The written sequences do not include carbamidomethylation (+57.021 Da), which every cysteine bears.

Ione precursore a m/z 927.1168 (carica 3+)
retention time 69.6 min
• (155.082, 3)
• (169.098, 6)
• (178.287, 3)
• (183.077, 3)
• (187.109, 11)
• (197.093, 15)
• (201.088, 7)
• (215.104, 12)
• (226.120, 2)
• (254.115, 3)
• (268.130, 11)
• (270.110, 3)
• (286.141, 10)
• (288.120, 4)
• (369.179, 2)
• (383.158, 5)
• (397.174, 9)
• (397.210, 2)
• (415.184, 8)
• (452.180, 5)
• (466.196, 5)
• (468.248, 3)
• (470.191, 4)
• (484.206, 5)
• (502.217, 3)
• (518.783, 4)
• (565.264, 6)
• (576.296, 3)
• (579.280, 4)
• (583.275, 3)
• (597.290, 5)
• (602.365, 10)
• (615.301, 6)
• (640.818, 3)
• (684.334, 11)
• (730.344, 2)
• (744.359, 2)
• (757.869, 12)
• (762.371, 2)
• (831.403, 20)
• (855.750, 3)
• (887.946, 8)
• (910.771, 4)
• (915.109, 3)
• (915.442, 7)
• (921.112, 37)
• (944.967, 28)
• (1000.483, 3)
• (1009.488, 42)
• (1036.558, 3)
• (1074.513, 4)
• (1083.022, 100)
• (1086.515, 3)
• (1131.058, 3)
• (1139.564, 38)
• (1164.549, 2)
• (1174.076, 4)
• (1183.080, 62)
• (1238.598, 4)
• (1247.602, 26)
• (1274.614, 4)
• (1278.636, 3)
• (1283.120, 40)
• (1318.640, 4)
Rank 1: E[+14.0157]AAESLFENLFFSEDRYDLSAVGR
Probability: 0.90
Modified residues: methylation on E1; Calculated monoisotopic mass: 2778.3137 Da; Precursor mass error: +5.4 ppm; Share of listed intensity explained: 88%; Protein: DNA-directed RNA polymerase subunit beta (rpoB, P0A8V4); Residues the ladder does not order: R16-D18, L19-V22, G23-R24
Peak annotations: y18(2+) = 1083.022, y20(2+) = 1183.080, y17(2+) = 1009.488, y22(2+) = 1283.120, y19(2+) = 1139.564, parent-H2O(3+) = 921.112, y16(2+) = 944.967, y21(2+) = 1247.602, y14(2+) = 831.403, b2-H2O = 197.093, y13(2+) = 757.869, b2 = 215.104, b3-H2O = 268.130, a2 = 187.109, y12(2+) = 684.334, y6 = 602.365, b3 = 286.141, b4-H2O = 397.174, y15(2+) = 887.946, b4 = 415.184, int AE = 201.088, b6 = 615.301, b6-H2O = 597.290, b5-H2O = 484.206, y9(2+) = 518.783, b22(2+) = 1274.614, y20-H2O(2+) = 1174.076, y21-H2O(2+) = 1238.598, y23(2+) = 1318.640, int AES = 288.120, y18-NH3(2+) = 1074.513, y17-H2O(2+) = 1000.483, y10(2+) = 576.296, b5 = 502.217, int AE-H2O = 183.077, y9 = 1036.558, y19-NH3(2+) = 1131.058, int AES-H2O = 270.110, y22(3+) = 855.750, y11(2+) = 640.818, b7 = 762.371, b7-H2O = 744.359

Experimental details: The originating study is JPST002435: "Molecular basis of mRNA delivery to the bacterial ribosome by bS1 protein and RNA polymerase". Sample organism: Escherichia coli. Experimental condition: fraction: peptide SEC fraction 6. Proteins were cut into peptides with trypsin. Instrument used: Orbitrap Fusion Lumos. Fragmentation used: HCD.